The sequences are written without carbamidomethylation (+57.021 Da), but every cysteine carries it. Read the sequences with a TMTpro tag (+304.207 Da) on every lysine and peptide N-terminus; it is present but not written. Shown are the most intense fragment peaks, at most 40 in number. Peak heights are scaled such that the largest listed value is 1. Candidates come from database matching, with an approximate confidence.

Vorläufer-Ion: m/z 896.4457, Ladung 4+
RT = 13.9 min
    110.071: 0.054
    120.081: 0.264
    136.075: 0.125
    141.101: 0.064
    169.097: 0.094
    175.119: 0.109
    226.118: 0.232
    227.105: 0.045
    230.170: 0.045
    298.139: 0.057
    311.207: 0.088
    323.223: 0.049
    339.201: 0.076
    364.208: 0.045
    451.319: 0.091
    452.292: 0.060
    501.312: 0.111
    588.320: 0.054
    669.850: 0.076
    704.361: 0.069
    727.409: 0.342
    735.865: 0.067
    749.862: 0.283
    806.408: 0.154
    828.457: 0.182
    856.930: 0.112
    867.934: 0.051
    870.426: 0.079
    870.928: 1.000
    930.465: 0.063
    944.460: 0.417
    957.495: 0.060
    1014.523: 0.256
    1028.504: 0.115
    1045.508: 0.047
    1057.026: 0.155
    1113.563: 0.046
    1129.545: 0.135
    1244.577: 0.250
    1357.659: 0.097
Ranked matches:
1. QFRPPMGGYCIEFPAGLIDDGETPEAAALR	firm, 99%
Molecular formula: C153[13C]7H245N39[15N]2O48S2
Monoisotopic mass: 3581.7608 Da
Matched intensity: 85%
Cleavages seen: 17 of 29
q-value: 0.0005
Taxon: Homo sapiens
Precursor neutral mass: 3581.754 Da
Ion assignments: 120.081 F immonium, 136.075 Y immonium, 141.101 int(PA-CO), 169.097 int(PA), 175.119 y1, 226.118 int(PAG), 298.139 int(PEA), 339.201 int(PAGL), 364.208 y7^2, 501.312 y5, 588.320 b8^2, 669.850 b9^2, 727.409 y7, 735.865 y14^2, 749.862 b10^2, 806.408 b11^2, 828.457 y8, 870.928 b12^2, 944.460 b13^2, 957.495 y9, 1014.523 y10, 1028.504 b15^2, 1057.026 b16^2, 1113.563 b17^2, 1129.545 y11, 1244.577 y12, 1357.659 y13

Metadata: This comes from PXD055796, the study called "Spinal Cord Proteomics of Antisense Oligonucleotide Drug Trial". Sample origin: Homo sapiens. Sample conditions: run type: fraction series; material: spinal cord tissue; extract: high-pH reversed-phase peptide fraction; fraction: 86. Proteins were subjected to digestion with trypsin. Spectra were acquired by HCD fragmentation; the instrument was Orbitrap Astral.